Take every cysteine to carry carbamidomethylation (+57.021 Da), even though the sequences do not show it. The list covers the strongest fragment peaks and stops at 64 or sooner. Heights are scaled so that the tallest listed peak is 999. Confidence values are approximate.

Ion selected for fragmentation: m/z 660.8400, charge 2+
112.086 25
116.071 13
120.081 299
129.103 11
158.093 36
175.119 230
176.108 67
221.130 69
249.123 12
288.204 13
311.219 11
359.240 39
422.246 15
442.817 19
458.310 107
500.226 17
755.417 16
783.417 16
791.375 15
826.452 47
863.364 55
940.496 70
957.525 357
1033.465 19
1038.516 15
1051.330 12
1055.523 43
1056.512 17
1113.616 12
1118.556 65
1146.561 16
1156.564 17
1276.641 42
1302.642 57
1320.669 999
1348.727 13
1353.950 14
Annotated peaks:
y1	175.119
y2	288.204
y3	359.240
y4	458.310
y8 2+	422.246
y9	957.525
b2	249.123
b8	863.364
b10	1033.465
b11	1146.561
y1-NH3	158.093
y8-NH3	826.452
y9-NH3	940.496
y10-NH3	1055.523
y11-NH3	1156.564
a2	221.130
a11	1118.556
prec	1320.669
immonium R-NH3	112.086
immonium F	120.081
Best hit: FTDNGGRDVALR
Reliability: secure
Calculated mass: 1319.6582 Da; Cleavages seen: 7 of 11; From protein: Histidine--tRNA ligase (hisS, A0AAE6M688); Position in protein: 69-80; Neutral mass: 1319.665 Da; Stretches of unproven order: F1-T2, G5-D8

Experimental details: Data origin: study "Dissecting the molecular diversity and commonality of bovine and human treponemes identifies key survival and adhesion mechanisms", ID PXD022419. Sample conditions: material: cell pellet. The enzyme used for digestion was trypsin. Acquisition instrument: Q Exactive.